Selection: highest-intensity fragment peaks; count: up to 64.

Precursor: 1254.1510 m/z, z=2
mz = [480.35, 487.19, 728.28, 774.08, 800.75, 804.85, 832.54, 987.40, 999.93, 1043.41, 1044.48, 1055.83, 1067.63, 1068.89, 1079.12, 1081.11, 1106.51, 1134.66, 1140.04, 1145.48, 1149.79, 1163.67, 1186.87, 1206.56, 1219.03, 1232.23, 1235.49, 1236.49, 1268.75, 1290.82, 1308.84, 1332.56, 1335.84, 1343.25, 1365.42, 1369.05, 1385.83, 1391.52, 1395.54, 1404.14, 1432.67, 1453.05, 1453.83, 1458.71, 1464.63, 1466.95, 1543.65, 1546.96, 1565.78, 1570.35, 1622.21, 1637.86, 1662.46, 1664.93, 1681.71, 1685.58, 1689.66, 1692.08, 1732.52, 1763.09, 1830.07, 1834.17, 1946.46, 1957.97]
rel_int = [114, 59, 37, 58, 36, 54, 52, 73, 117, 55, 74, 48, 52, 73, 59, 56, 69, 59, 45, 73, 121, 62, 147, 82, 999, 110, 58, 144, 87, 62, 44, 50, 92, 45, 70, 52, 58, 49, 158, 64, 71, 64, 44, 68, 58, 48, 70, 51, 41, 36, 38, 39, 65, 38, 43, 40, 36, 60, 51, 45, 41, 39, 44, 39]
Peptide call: DC[Carbamidomethyl]GDLALWAGLSVGAETIVVPEVK[Label:13C(6)15N(2)]
Match probability: 0.25
Also possible: SNKPGVLDDEGM[Oxidation]VLYLNRNTKK, probability 0.10
Observed mass: 2506.287 Da
Peak assignments for the leading candidate: y11 1149.79; y4 480.35; y13 1335.84; y17 1763.09; b18 1830.07

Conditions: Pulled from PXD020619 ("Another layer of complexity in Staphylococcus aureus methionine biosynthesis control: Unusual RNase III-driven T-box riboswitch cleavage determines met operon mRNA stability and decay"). Sampled organism(s): Staphylococcus aureus subsp. aureus str. Newman. Experimental condition: strain: Newman; material: cells; medium: chemically defined medium without methionine; treatment: methionine addition after methionine deprivation; dose: 10 mM methionine. Protease: trypsin. Expect fragment mass errors of up to 0.5 m/z.